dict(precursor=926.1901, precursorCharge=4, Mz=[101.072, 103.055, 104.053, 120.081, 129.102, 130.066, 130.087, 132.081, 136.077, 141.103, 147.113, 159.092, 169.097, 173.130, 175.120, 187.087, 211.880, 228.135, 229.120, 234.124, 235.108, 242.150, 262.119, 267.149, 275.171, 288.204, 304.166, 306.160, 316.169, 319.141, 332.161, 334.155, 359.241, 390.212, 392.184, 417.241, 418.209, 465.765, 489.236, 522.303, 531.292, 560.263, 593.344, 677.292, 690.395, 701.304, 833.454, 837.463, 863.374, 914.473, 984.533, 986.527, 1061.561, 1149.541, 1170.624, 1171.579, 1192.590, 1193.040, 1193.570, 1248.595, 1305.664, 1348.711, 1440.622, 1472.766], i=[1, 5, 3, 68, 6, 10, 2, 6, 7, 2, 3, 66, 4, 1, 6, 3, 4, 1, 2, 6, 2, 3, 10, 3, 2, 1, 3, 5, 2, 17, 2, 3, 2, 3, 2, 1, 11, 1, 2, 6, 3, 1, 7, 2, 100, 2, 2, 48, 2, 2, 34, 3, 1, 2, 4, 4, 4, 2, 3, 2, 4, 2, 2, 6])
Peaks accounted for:
y1 +R: 175.120
y2 +L: 288.204
y3 +A: 359.241
y4 +Y: 522.303
y5 +A: 593.344
y6 +P: 690.395
y7 +F: 837.463
y8 +F: 984.533
b2 +NF: 262.119
b3 +G: 319.141
b4 +V: 418.209
b5 +I: 531.292
b11: 1149.541
b22 2+: 1193.040
a2: 234.124
a4: 390.212
PA-CO internal: 141.103
PA internal: 169.097
ID internal: 229.120
AY internal: 235.108
IQ internal: 242.150
FGV internal: 304.166
FW-CO internal: 306.160
FPA internal: 316.169
PAY internal: 332.161
FW internal: 334.155
imm(Q): 101.072
imm(M): 104.053
imm(F): 120.081
imm(Y): 136.077
imm(W): 159.092
Ranking: {"NFGVIQTNSMGVIDESYKGDNDFWFFPAYALR": "firm, 99%"}
Modifications: none; Elemental formula: C171H241N41O50S; Calculated mass: 3700.7297 Da; Error: +0.4 ppm; Intensity explained: 81%; Cleavages seen: 14 of 31; Precursor neutral mass: 3700.731 Da; Stretches of unproven order: N1-F2, Q6-G11, V12-D22, F23-W24

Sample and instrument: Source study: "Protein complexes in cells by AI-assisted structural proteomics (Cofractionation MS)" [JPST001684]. Material from Bacillus subtilis subsp. subtilis str. 168 was analysed. Experimental condition: strain: 168. The proteins had been digested by trypsin. Spectrometer: Q Exactive.